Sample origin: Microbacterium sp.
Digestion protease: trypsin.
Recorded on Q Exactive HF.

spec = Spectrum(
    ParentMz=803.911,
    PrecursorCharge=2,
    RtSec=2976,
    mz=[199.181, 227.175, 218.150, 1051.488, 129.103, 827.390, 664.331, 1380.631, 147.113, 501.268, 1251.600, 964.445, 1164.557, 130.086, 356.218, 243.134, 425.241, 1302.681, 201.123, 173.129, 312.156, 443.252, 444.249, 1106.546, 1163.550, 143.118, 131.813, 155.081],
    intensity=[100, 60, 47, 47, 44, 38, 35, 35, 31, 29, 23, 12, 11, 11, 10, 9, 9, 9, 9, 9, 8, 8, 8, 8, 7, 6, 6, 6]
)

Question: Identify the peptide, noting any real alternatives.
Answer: {"ILESLSHYYGPEAK": 0.99}

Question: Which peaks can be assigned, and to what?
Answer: a2 = 199.181, b2 = 227.175, y2 = 218.150, y9 = 1051.488, y1-H2O = 129.103, y7 = 827.390, y6 = 664.331, y12 = 1380.631, y1 = 147.113, y5 = 501.268, y11 = 1251.600, y8 = 964.445, y10 = 1164.557, y1-NH3 = 130.086, b3 = 356.218, int LE = 243.134, b4-H2O = 425.241, y2-NH3 = 201.123, b4 = 443.252, y4 = 444.249, b9 = 1106.546, int GP = 155.081

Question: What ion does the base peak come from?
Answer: The peak at m/z 199.181 is the ion a2, which here means the first 2 residues (IL), charge 1+, minus CO.